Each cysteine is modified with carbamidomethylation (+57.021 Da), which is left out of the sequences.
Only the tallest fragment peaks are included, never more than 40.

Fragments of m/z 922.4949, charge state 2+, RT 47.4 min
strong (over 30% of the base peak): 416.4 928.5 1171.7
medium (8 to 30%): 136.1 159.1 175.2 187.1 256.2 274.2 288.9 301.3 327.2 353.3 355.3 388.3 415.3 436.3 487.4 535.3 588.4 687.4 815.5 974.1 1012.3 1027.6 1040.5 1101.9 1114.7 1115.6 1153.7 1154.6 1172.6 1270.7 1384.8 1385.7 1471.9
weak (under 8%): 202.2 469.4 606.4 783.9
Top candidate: SVSVSNVGSVLQVGDGIAR
Conf.: high, 99%
Mods: none
Calculated mass: 1842.9799 Da
Precursor error: -2.5 ppm
Matched intensity: 69%
Measured neutral mass: 1842.975 Da
Fragment assignments: y12 1171.7, y9 928.5, y4 416.4, b3-H2O 256.2, y12 13C 1172.6, a2 159.1, b2 187.1, y14 1384.8, y6 588.4, y14 13C 1385.7, y15 1471.9, y13 1270.7, y10 1027.6, y8 815.5, b4-H2O 355.3, y12-H2O 1153.7, y11 1114.7, b3 274.2, y7 687.4, y1 175.2

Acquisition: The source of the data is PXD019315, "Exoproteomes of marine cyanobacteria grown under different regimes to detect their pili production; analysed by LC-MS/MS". Derived from Synechococcus sp. Recorded for this sample: strain: WH7803; genotype: wild type; medium: ASW medium. Enzyme used for proteolysis: trypsin. The fragmentation method was HCD, and the measurements were made on Orbitrap Fusion. Expect fragment mass errors of up to 0.5 m/z.